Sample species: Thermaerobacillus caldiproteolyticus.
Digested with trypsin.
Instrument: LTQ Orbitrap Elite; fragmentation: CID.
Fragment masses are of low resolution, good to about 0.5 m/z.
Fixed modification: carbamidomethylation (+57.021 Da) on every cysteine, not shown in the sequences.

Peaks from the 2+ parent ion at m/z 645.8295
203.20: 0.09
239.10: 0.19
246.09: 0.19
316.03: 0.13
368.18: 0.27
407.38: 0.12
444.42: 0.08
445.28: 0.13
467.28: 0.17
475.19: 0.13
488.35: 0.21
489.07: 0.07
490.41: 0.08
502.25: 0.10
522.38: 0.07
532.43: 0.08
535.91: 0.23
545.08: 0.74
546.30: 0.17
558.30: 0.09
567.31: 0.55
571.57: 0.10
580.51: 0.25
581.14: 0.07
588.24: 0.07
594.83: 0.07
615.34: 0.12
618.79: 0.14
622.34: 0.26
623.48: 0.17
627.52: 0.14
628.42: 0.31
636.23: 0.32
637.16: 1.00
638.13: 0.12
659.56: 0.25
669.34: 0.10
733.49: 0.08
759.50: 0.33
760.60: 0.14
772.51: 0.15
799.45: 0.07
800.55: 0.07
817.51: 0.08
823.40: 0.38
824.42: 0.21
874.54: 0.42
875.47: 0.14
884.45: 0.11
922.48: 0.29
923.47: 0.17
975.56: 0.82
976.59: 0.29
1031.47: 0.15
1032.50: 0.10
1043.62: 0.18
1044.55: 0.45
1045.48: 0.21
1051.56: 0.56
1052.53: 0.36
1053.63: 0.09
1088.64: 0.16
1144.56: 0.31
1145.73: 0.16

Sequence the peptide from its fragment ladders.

Given a precursor m/z of 645.8295 and a charge of 2+, the neutral mass equals 1289.644 Da.

The y series is read from the C-terminus and starts from water plus a proton (19.018):
y(n) 407.38: +388.36 = residues left unassigned
y(n) 622.34: +214.96 = a gap (could be K/Q + S, or N + T, in either order)
y(n) 759.50: +137.16 = H
y(n) 874.54: +115.04 = D
y(n) 975.56: +101.02 = T
y(n) 1088.64: +113.08 = L/I
From the last y ion to the whole peptide (MH+): 202.01 = a gap (could be A + M, or D + S, or T + T, in either order)

b ions: N-terminus first, starting mass one proton (1.007):
b2 203.20: +202.19 = a gap (could be A + M, or D + S, or T + T, in either order)
b(n) 532.43: +329.23 = residues left unassigned
b(n) 669.34: +136.91 = H
b(n) 884.45: +215.11 = a gap (could be K/Q + S, or N + T, in either order)
b(n) 1031.47: +147.02 = F
b(n) 1144.56: +113.09 = L/I
Delta (MH+ - H2O - last b): 128.08 = K/Q

These steps get as far as [gap 202.19]LTDH[gap 215.11]FL(K/Q), leaving the gaps open. Read L as L or I.

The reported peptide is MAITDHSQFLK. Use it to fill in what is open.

The gap of 202.19 is MA, calculated 202.078.
The gap of 215.11 is SQ, calculated 215.091.
Whole peptide: calculated 1289.644 Da, measured 1289.644.

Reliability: high
Annotated peaks:
b2: 203.20
y3: 407.38
y8^2: 488.35
b5: 532.43
y9^2: 545.08
y10^2: 580.51
y5: 622.34
parent-H2O^2: 637.16
b6: 669.34
y6: 759.50
y6 isotope: 760.60
y7: 874.54
y7 isotope: 875.47
b8: 884.45
y8: 975.56
y8 isotope: 976.59
b9: 1031.47
b9 isotope: 1032.50
y9: 1088.64
b10: 1144.56
b10 isotope: 1145.73